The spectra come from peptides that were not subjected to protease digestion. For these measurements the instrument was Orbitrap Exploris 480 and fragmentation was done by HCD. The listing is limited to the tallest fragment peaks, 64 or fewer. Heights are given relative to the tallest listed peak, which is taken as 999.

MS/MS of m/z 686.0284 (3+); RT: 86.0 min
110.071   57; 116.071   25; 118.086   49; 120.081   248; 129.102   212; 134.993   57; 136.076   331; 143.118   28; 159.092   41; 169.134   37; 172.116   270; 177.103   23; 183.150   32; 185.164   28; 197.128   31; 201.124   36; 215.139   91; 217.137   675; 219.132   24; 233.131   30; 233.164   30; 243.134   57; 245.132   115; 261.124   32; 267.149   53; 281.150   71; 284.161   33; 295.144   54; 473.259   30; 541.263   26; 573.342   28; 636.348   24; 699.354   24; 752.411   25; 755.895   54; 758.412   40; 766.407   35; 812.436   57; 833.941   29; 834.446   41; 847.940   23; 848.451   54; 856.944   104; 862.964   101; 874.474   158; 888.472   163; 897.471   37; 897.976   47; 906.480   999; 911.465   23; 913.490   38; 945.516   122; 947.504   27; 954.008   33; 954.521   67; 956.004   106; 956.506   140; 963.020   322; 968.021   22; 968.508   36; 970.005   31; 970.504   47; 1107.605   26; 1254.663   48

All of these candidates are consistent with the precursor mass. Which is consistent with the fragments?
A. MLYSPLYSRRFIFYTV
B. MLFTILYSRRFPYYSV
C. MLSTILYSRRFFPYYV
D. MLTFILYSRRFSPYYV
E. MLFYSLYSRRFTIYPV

C, sequence MLSTILYSRRFFPYYV. Ion types: b and y; matched: 8 for A, 5 for B, 13 for C, 9 for D and 6 for E.

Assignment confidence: 0.99
Peak labels:
118.086,y1
120.081,F immonium
136.076,Y immonium
197.128,internal TI-H2O
201.124,internal LS
215.139,internal TI
217.137,a2
233.131,internal PY-CO
245.132,b2
261.124,internal PY
267.149,internal FF-CO
281.150,y2
295.144,internal FF
541.263,y4
699.354,y10++
755.895,y11++
758.412,b12++
812.436,y12++
862.964,y13++
888.472,b14++
897.471,y14-H2O++
897.976,y14-H2O++ isotope
906.480,y14++
954.008,y15-H2O++
963.020,y15++
970.005,b15++
970.504,b15++ isotope